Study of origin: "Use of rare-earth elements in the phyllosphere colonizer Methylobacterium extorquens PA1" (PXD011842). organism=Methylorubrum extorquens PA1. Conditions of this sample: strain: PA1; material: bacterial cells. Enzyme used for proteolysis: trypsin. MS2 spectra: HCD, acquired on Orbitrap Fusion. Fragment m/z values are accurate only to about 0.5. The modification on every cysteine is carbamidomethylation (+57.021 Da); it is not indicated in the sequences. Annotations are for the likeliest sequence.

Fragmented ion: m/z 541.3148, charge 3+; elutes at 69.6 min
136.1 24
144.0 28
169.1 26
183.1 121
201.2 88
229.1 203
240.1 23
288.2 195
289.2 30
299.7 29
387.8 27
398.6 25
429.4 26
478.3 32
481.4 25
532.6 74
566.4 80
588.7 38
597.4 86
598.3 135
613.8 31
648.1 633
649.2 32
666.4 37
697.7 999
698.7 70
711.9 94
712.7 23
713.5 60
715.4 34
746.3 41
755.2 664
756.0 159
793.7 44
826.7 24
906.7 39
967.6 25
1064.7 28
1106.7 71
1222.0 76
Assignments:
288.2	y2
597.4	y10++
648.1	y11++
697.7	y12++
755.2	y13++
229.1	b2
429.4	b4
715.4	b13-H2O++
201.2	a2
First choice: IDVTLPLREAPEIR (0.90)
Calculated monoisotopic mass: 1620.9199 Da; Mass error: +1.6 ppm; Explained intensity: 65%; Bonds covered: 5 of 13; From protein: Phenylalanine--tRNA ligase alpha subunit (pheS, A0A2N9AUF0); Neutral mass: 1620.923 Da